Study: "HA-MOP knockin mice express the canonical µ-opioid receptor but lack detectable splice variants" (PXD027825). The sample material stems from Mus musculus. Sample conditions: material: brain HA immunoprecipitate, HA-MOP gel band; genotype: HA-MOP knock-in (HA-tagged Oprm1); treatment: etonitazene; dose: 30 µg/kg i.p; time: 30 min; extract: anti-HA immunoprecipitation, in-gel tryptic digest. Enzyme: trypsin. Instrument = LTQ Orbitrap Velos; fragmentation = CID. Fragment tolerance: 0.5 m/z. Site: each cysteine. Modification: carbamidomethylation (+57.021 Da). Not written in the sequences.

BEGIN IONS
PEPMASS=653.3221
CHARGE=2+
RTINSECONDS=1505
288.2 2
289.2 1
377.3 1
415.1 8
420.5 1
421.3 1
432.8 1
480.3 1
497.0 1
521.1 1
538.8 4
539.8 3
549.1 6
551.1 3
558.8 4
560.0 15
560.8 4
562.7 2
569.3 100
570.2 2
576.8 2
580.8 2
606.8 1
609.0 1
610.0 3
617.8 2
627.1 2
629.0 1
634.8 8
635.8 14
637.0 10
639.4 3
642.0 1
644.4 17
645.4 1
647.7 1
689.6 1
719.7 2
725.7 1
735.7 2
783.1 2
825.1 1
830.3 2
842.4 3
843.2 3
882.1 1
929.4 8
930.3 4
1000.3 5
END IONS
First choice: APHASPSHTLCK (prob. 0.99)
Modified residues: only the fixed ones | Precursor error: +0.1 ppm | Neutral mass: 1304.630 Da
Peaks accounted for: 842.4 (y7); 929.4 (y8); 1000.3 (y9); 569.3 (y10++); 617.8 (y11++); 644.4 (parent-H2O++); 930.3 (y8 iso1)